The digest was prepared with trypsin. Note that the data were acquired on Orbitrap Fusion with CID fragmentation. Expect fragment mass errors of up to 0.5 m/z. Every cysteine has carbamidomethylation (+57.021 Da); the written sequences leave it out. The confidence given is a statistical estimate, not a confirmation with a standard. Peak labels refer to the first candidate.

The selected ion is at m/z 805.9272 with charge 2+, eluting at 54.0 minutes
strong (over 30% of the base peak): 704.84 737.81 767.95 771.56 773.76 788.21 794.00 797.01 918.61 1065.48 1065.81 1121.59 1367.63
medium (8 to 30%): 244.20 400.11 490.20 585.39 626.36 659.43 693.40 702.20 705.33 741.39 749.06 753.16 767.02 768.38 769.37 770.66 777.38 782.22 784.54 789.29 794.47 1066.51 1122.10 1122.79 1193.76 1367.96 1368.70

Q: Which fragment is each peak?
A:
797.01 → prec-H2O++
1065.81 → y9
918.61 → y8
1367.63 → b12
704.84 → y12++
400.11 → y4 or b4-H2O
244.20 → y2
626.36 → y6
693.40 → b6
1193.76 → y10

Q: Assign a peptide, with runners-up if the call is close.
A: SDNTKFYEILGVPK
ID confidence: confident, 99%

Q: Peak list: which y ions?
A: y2, y6, y8, y9, y10 and y12.

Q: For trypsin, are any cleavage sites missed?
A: 1, C-terminal to K5.